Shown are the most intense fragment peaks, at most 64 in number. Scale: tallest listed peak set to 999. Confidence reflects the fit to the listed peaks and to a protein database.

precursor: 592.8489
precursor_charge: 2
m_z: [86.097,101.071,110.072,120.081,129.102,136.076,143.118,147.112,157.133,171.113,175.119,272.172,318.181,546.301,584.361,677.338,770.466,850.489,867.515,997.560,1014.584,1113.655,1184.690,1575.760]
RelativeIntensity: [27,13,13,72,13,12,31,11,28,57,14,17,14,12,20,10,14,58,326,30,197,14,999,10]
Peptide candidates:
1) AVFPSVVGRPR: 0.99
Mods: none
Elemental formula: C54H89N17O13
Theoretical neutral mass: 1183.6826 Da
Precursor mass error: +0.6 ppm
Intensity explained: 93%
Observed mass: 1183.683 Da
Order not shown by the fragments: S5-V6, V7-R9
Fragment matches:
m/z 120.081: immonium F
m/z 143.118: a2
m/z 171.113: b2
m/z 175.119: y1
m/z 272.172: y2
m/z 318.181: b3
m/z 584.361: y5
m/z 770.466: y7
m/z 850.489: y8-NH3
m/z 867.515: y8
m/z 997.560: y9-NH3
m/z 1014.584: y9
m/z 1113.655: y10
m/z 1184.690: p

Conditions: Species: Arabidopsis thaliana. The sample: strain: Col-0; material: root; treatment: biotin 150 µM, 1 h; extract: streptavidin pull-down of biotinylated proteins. Proteolysis: trypsin. The mass spectrometer used for acquisition was Q Exactive HF. These are deconvoluted peaks, so an ion of higher charge, the precursor included, can appear at its 1+ m/z.